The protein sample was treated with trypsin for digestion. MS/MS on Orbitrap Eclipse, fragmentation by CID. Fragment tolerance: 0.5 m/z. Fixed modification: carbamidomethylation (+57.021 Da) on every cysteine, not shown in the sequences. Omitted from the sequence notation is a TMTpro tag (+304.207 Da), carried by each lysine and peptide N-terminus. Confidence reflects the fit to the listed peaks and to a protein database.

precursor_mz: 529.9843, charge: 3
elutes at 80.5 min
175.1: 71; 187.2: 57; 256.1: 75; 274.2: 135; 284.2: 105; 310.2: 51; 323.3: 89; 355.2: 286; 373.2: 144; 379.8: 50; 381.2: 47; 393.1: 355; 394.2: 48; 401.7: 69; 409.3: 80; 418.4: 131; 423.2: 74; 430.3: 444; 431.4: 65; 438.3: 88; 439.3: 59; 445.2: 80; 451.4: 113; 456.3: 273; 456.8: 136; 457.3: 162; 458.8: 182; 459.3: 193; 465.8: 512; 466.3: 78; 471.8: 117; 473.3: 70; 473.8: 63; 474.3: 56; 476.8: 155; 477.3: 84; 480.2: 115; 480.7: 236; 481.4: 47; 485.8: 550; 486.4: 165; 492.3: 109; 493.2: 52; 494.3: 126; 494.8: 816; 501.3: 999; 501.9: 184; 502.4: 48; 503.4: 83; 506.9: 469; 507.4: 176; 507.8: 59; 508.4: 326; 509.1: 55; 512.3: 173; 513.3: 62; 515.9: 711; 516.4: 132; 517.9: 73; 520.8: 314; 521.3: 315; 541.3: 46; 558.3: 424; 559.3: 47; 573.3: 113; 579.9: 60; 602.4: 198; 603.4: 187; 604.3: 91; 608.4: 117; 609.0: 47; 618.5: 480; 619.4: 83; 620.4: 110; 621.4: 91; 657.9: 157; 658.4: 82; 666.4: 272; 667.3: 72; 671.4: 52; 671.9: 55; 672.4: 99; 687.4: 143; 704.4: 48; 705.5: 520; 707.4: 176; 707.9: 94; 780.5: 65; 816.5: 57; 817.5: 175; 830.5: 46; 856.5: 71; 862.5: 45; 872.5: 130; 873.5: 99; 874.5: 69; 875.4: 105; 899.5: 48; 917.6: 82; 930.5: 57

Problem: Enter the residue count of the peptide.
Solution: Peptide length = 12 residues.

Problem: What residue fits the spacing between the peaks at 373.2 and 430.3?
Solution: A residue mass of 57.0, that of glycine (G), matches the observed gap of 57.1.

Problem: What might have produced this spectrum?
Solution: LISPDSLQGVVR
Certainty: secure, 99%

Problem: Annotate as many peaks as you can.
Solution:
ion	m/z
b7^2	515.9
y9^2	485.8
b3	618.5
b7-18^2	506.9
y4	430.3
y5	558.3
b6^2	459.3
b11^2	707.4
b10^2	657.9
y3	373.2
y2	274.2
b1	418.4
b9^2	608.4
b3+i	619.4
a2	503.4
b6	917.6
y1	175.1
y4+i	431.4
b8^2	579.9
y6	671.4
y7^2	379.8
y5+i	559.3
y5-17	541.3
b5	830.5